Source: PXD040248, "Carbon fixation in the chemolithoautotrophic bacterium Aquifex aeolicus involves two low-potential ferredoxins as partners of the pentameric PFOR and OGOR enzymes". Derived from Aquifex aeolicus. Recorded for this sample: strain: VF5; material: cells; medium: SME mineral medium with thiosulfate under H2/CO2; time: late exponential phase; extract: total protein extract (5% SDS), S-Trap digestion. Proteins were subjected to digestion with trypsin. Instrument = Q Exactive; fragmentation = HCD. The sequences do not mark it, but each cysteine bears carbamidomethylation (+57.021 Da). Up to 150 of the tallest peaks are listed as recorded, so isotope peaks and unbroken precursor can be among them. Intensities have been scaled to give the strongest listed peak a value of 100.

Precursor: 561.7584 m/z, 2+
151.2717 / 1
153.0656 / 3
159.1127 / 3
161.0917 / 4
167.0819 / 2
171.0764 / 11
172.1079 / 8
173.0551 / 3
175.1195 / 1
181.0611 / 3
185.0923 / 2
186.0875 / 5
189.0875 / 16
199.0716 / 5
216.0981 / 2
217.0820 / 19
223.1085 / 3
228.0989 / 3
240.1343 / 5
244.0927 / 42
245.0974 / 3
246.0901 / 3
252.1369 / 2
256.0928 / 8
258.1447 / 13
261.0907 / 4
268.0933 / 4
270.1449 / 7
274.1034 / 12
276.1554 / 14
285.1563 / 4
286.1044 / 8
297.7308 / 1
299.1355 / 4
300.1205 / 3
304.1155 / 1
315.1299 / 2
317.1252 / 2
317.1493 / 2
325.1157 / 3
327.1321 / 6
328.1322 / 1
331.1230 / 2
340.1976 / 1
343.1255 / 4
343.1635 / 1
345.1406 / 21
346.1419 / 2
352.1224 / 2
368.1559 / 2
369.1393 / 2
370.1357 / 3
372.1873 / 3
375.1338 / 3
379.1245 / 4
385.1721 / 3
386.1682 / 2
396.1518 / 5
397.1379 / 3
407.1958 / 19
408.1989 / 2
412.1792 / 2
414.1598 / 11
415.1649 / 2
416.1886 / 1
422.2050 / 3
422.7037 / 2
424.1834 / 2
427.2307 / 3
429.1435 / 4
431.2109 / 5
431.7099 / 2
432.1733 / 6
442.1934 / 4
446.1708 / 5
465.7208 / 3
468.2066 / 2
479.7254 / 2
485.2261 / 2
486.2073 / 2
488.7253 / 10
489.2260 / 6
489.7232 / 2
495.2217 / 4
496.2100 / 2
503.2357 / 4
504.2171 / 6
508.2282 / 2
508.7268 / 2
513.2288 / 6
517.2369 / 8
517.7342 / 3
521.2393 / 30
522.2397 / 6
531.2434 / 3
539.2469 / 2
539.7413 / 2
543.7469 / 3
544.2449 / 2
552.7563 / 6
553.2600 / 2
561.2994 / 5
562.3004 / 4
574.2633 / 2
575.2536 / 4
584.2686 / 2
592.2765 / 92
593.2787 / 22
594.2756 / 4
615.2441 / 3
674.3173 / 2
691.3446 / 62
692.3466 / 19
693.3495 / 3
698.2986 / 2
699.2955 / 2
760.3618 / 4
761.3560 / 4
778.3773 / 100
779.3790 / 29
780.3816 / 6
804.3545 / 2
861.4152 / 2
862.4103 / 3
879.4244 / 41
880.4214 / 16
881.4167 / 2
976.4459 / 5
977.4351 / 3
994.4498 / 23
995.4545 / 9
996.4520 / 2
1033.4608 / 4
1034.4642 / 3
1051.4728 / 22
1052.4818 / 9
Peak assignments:
mz,ion
276.1554,y2+
407.1958,y3+
521.2393,y4+
592.2765,y5+
691.3446,y6+
778.3773,y7+
879.4244,y8+
994.4498,y9+
1051.4728,y10+
244.0927,b3+
345.1406,b4+
432.1733,b5+
531.2434,b6+
258.1447,y2-H2O+
504.2171,y4-NH3+
574.2633,y5-H2O+
575.2536,y5-NH3+
674.3173,y6-NH3+
760.3618,y7-H2O+
761.3560,y7-NH3+
861.4152,y8-H2O+
431.2109,y8-H2O++
976.4459,y9-H2O+
488.7253,y9-H2O++
1033.4608,y10-H2O+
517.2369,y10-H2O++
327.1321,b4-H2O+
414.1598,b5-H2O+
513.2288,b6-H2O+
584.2686,b7-H2O+
699.2955,b8-NH3+
216.0981,a3+
552.7563,prec-H2O++
161.0917,int TS-CO
171.0764,int TS-H2O
173.0551,int GD
186.0875,int AN
189.0875,int TS
199.0716,int DT-H2O
217.0820,int DT
246.0901,int NM
256.0928,int GDT-H2O
261.0907,int ME
274.1034,int GDT
285.1563,int VAN
286.1044,int DTS-H2O
304.1155,int DTS
317.1252,int ANM
372.1873,int SVAN
375.1338,int NME
446.1708,int ANME
245.0974,b3+ isotope
328.1322,b4-H2O+ isotope
346.1419,b4+ isotope
408.1989,y3+ isotope
415.1649,b5-H2O+ isotope
431.7099,y8-H2O++ isotope
489.2260,y9-H2O++ isotope
489.7232,y9-H2O++ 2nd isotope
517.7342,y10-H2O++ isotope
522.2397,y4+ isotope
553.2600,prec-H2O++ isotope
593.2787,y5+ isotope
692.3466,y6+ isotope
693.3495,y6+ 2nd isotope
779.3790,y7+ isotope
780.3816,y7+ 2nd isotope
880.4214,y8+ isotope
995.4545,y9+ isotope
996.4520,y9+ 2nd isotope
1034.4642,y10-H2O+ isotope
1052.4818,y10+ isotope
Match: AGDTSVANMEK
ID confidence: 99%
Chemical formula: C44H75N13O19S
Intensity explained: 82%
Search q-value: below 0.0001
Organism: Aquifex aeolicus